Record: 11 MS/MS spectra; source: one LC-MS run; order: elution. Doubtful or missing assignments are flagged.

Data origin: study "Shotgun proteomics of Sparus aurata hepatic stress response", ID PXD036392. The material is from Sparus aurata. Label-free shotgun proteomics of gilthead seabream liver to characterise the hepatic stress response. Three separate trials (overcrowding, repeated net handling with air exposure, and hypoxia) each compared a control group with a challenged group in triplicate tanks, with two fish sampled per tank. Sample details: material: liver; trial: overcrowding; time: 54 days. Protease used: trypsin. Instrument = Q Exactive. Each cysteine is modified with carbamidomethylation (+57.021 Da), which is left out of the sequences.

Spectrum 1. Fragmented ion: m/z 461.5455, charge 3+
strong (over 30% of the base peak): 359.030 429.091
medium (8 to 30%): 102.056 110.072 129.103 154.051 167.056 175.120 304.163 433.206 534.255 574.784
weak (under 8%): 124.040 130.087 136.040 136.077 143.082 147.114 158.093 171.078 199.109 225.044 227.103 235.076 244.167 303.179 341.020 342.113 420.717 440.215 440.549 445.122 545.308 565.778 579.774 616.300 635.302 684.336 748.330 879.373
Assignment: SM[Oxidation]IRDETTEER
Confidence in the match: very strong, 99%
Protein: carnitine O-palmitoyltransferase (CPT1A, A0A671XSC0)
Residues: 623-633
Observed mass: 1381.615 Da
Ion assignments: 102.056 (imm. E), 158.093 (y1-NH3), 171.078 (b2-CH4SO), 175.120 (y1), 235.076 (b2), 304.163 (y2), 433.206 (y3), 440.215 (prec-CH4SO+++), 440.549 (prec-CH4SO+++ M+1), 534.255 (y4), 565.778 (y9-H2O++), 574.784 (y9++), 635.302 (y5), 684.336 (b6-CH4SO), 748.330 (b6), 879.373 (y7)

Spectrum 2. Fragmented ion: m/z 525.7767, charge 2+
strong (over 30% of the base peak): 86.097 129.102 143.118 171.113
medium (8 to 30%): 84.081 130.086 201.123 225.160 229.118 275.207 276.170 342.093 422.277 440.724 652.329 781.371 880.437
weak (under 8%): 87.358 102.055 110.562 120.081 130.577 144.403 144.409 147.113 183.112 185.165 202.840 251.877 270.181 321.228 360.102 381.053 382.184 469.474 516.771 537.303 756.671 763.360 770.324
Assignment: GLVEDDFKK
Confidence in the match: very strong, 99%
Protein: Serine hydroxymethyltransferase (SHMT1, A0A671WIA5)
Residues: 413-421
Observed mass: 1049.539 Da
Ion assignments: 84.081 (imm. K-NH3), 86.097 (imm. L/I), 102.055 (imm. E), 120.081 (imm. F), 129.102 (y1-H2O), 130.086 (y1-NH3), 143.118 (a2), 147.113 (y1), 171.113 (b2), 201.123 (int(VE-CO)), 229.118 (int(VE)), 270.181 (b3), 275.207 (y2), 276.170 (int(FK)), 342.093 (int(EDD-H2O)), 360.102 (int(EDD)), 382.184 (y6-H2O++), 422.277 (y3), 440.724 (y7++), 516.771 (prec-H2O++), 537.303 (y4), 652.329 (y5), 763.360 (y6-H2O), 781.371 (y6), 880.437 (y7)

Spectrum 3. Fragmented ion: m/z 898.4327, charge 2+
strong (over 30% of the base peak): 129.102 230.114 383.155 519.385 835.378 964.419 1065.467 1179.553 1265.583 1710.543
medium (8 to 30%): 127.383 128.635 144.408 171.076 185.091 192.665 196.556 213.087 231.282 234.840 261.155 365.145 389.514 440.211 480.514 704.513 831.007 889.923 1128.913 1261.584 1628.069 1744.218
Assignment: QTSTLSLTEENTETNK
Confidence in the match: strong, 90%
Protein: Starch-binding domain-containing protein 1 (stbd1, A0A671W389)
Residues: 1093-1108
Observed mass: 1794.851 Da
Ion assignments: 129.102 (y1-H2O), 213.087 (b2-NH3), 230.114 (b2), 261.155 (y2), 835.378 (y7), 889.923 (prec-NH3++), 964.419 (y8), 1065.467 (y9), 1265.583 (y11)

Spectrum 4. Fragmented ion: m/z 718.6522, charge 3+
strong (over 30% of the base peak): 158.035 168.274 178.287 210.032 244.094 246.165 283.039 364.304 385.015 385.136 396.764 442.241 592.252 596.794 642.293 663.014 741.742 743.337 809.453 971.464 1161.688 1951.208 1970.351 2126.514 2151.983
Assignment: HNNTVGDTTNEEVTSYMNK
Confidence in the match: weak, 60%
Lower-ranked matches: none of these (weak, 40%)
Observed mass: 2152.935 Da
Ion assignments: 592.252 (b11++), 642.293 (y5), 743.337 (y6), 971.464 (y8)

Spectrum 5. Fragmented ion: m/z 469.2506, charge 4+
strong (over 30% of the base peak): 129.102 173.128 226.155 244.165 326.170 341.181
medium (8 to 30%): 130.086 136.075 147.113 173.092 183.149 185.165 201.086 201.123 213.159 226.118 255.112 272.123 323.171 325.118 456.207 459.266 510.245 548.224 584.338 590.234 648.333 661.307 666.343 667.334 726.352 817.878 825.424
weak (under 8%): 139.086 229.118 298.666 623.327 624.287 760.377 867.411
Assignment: NPFQHIVEPLDPKDPK
Confidence in the match: strong, 90%
Protein: Cytoplasmic aconitate hydratase (ACO1, A0A671UBX0)
Residues: 7-22
Observed mass: 1872.973 Da
Ion assignments: 129.102 (y1-H2O), 130.086 (y1-NH3), 147.113 (y1), 226.155 (y2-H2O), 244.165 (y2), 326.170 (int(VEP)), 341.181 (y3-H2O), 456.207 (int(DPKD)), 510.245 (int(PFQH)), 584.338 (y5), 623.327 (int(PFQHI)), 624.287 (b5), 666.343 (int(PLDPKD))

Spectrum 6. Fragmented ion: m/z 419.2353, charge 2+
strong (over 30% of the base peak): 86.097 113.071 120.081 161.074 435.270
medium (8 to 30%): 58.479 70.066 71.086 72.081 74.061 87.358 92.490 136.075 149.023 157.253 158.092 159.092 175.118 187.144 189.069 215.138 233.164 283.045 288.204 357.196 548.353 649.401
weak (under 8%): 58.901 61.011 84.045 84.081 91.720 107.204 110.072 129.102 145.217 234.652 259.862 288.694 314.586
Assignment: GMTIFLR
Confidence in the match: very strong, 99%
Protein: long-chain-fatty-acid--CoA ligase (zgc:101540, A0A671VUI8)
Residues: 288-294
Observed mass: 836.456 Da
Ion assignments: 74.061 (imm. T), 86.097 (imm. L/I), 120.081 (imm. F), 158.092 (y1-NH3), 161.074 (a2), 175.118 (y1), 187.144 (int(TI-CO)), 189.069 (b2), 215.138 (int(TI)), 288.204 (y2), 435.270 (y3), 548.353 (y4), 649.401 (y5)

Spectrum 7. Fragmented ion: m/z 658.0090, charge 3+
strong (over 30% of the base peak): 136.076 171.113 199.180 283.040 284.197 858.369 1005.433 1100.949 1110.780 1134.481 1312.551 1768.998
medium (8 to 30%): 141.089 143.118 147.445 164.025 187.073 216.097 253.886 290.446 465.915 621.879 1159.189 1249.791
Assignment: VALLITNIEFTDESHNR
Confidence in the match: strong, 90%
Protein: Caspase-1 (casp1, A8E0J8)
Residues: 146-162
Observed mass: 1971.005 Da
Ion assignments: 143.118 (a2), 171.113 (b2), 284.197 (b3), 858.369 (y7), 1005.433 (y8), 1134.481 (y9)

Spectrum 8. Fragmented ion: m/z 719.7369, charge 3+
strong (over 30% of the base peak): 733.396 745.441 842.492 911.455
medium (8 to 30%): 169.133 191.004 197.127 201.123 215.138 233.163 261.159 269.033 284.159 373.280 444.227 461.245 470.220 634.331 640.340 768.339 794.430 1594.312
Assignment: SPFLEIHSPPPIPSGLDLLK
Confidence in the match: weak, 60%
Lower-ranked matches: none of these (weak, 40%)
Observed mass: 2156.189 Da
Ion assignments: 373.280 (y3), 745.441 (y7), 842.492 (y8), 911.455 (b8)

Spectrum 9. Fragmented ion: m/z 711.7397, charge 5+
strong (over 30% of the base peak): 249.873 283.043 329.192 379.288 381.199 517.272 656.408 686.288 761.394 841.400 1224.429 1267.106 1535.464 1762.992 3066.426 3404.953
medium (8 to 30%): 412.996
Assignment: SAHEFNPENFLDEKGEFVKPEAFMPFSTGPR
Confidence in the match: weak, 60%
Lower-ranked matches: none of these (weak, 40%)
Observed mass: 3553.662 Da
Ion assignments: 329.192 (y3), 381.199 (y7++), 517.272 (y5), 686.288 (b6), 761.394 (y7)

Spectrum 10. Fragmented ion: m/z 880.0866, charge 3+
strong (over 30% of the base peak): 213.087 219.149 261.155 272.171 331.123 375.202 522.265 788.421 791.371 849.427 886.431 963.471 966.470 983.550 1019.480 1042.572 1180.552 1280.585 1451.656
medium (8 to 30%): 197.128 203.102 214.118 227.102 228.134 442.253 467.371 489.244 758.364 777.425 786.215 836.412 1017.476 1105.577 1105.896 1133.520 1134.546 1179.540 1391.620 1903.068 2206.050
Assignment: TTVNAAAEPDFLQFNDLACEAVGGK
Confidence in the match: strong, 90%
Protein: Allantoate amidinohydrolase (S4W3N7)
Residues: 6-30
Observed mass: 2637.238 Da
Ion assignments: 203.102 (b2), 214.118 (int(AAA)), 228.134 (int(AVG)), 261.155 (y3), 758.364 (b8), 791.371 (y8), 886.431 (y9-H2O), 1019.480 (y10), 1133.520 (y11), 1280.585 (y12), 1391.620 (y13-NH3)

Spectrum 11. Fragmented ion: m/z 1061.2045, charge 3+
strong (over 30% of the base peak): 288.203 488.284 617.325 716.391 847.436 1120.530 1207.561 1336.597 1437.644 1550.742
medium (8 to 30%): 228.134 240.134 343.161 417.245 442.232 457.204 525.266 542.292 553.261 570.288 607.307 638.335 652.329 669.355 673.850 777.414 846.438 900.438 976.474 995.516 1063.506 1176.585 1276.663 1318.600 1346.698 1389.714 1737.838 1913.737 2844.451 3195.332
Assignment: NINDLVGSSIYVAVSVLTESGSEMVEAELR
Confidence in the match: very strong, 98%
Observed mass: 3180.592 Da
Ion assignments: 228.134 (b2), 288.203 (y2), 343.161 (int(IND)), 417.245 (y3), 442.232 (int(NDLV)), 457.204 (b4), 488.284 (y4), 542.292 (a5), 553.261 (b5-NH3), 570.288 (b5), 617.325 (y5), 652.329 (b6-NH3), 669.355 (b6), 716.391 (y6), 847.436 (y7), 900.438 (b9), 976.474 (y8), 995.516 (b10-H2O), 1063.506 (y9), 1120.530 (y10), 1176.585 (b11), 1207.561 (y11), 1318.600 (y12-H2O), 1336.597 (y12), 1346.698 (b13), 1437.644 (y13), 1550.742 (y14)